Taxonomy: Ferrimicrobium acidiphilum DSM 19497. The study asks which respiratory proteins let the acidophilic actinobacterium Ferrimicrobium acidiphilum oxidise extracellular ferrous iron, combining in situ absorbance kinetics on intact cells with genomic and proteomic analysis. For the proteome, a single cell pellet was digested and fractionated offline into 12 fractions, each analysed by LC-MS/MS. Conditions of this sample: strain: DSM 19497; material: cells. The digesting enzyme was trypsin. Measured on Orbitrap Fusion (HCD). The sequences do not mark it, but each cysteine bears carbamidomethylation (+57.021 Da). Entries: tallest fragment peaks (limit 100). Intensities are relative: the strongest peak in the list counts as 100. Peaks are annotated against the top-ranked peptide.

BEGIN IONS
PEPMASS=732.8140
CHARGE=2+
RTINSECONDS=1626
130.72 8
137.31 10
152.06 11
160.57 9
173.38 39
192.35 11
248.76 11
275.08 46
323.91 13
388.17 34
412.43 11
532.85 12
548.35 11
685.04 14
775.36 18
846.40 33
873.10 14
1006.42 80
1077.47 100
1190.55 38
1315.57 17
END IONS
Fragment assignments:
  775.36 y6
  846.40 y7
  1006.42 y8
  1077.47 y9
  1190.55 y10
  275.08 b2
  388.17 b3
Peptide: CNLACADDIEQR
How sure: 90%
PTMs: only the fixed ones; Formula: C56H93N19O23S2; Precursor error: +0.1 ppm; Intensity explained: 64%; Protein: L-lysine--8-amino-7-oxononanoate transaminase (bioK1, A0A0D8FYE0); Taxon: Ferrimicrobium acidiphilum